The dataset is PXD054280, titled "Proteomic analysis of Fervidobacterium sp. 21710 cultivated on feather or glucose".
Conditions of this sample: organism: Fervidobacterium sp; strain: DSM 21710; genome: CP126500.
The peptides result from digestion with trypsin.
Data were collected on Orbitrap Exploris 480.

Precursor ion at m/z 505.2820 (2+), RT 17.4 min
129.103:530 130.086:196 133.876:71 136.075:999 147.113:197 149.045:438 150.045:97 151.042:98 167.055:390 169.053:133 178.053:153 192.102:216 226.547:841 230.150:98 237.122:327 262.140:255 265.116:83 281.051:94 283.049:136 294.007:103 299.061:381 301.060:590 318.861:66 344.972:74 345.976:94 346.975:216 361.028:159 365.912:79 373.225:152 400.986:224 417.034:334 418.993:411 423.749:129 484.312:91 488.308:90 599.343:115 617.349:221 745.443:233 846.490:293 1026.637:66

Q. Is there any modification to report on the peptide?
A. None.

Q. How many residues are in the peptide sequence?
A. The peptide is 8 residues long.

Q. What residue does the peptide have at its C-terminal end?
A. The residue is lysine (K).

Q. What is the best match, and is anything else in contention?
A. YTKEIIDK (confident, 99%)

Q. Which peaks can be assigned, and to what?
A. 129.10: y1-18, 130.09: y1-17, 136.08: immonium Y, 147.11: y1, 237.12: a2, 262.14: y2, 265.12: b2, 373.23: y6^2, 423.75: y7^2, 484.31: KEII internal, 488.31: y4, 599.34: y5-18, 617.35: y5, 745.44: y6, 846.49: y7

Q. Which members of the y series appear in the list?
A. y1, y2, y4, y5, y6 and y7.

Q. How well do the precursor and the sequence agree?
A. Theoretical m/z = 505.2819, thus error = +0.3 ppm.

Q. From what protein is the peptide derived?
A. Membrane protein (JM64_07620, A0A172T4E5, Fervidobacterium pennivorans), residues 317 to 324 (other genes whose proteins hold it: 2).

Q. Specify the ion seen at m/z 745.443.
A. The ion y6 accounts for m/z 745.443: the last 6 residues (KEIIDK), charge 1+.